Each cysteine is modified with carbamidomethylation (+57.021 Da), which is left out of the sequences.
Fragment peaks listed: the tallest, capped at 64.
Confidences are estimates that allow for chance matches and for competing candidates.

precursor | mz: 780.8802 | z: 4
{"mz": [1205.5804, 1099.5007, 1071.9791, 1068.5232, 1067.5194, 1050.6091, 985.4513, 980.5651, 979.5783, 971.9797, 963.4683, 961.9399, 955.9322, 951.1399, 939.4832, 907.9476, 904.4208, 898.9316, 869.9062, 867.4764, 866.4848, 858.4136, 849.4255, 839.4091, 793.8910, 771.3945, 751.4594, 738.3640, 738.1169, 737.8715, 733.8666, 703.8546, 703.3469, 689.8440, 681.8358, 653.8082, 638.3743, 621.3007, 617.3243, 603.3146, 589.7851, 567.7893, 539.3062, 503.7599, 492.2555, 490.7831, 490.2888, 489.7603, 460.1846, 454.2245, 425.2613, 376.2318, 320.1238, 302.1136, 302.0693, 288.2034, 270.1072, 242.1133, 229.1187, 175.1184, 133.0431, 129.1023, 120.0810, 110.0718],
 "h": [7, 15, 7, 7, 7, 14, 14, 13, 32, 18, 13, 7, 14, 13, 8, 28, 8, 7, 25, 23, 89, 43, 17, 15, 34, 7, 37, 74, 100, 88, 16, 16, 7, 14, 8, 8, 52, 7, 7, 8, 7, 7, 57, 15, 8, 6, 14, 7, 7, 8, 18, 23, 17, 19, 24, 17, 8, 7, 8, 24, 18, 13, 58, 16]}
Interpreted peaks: 738.1169 (y26++++ isotope), 866.4848 (y7), 737.8715 (y26++++), 738.3640 (y26++++ 2nd isotope), 120.0810 (F immonium), 539.3062 (y4), 638.3743 (y5), 858.4136 (y15++), 751.4594 (y6), 793.8910 (y14++), 979.5783 (y8), 907.9476 (y16++), 175.1184 (y1), 376.2318 (y6++), 425.2613 (y3), 971.9797 (y17++), 133.0431 (C(cam) immonium), 320.1238 (internal-GFD), 288.2034 (y2), 110.0718 (H immonium), 1050.6091 (y9), 490.2888 (y8++), 955.9322 (b18++), 963.4683 (y17-NH3++), 951.1399 (y25+++), 653.8082 (b12++), 229.1187 (internal-VE), 270.1072 (b3), 242.1133 (a3), 703.3469 (b13++), 898.9316 (y16-H2O++), 460.1846 (internal-DCAL), 589.7851 (b11++)
Proposed sequence: GDPPHGQDKFVQVEGGFDCALDLVNHIR
Posterior probability: 0.99
Precursor mass error: +1.1 ppm
Precursor neutral mass: 3119.492 Da
Residues whose order the peaks leave open: G1-D2, P4-V11, G15-D18

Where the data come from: Taxon: Arabidopsis thaliana. The sample: strain: Columbia-0; genotype: wild type. Proteolysis: trypsin. Note that the data were acquired on Q Exactive HF with HCD fragmentation.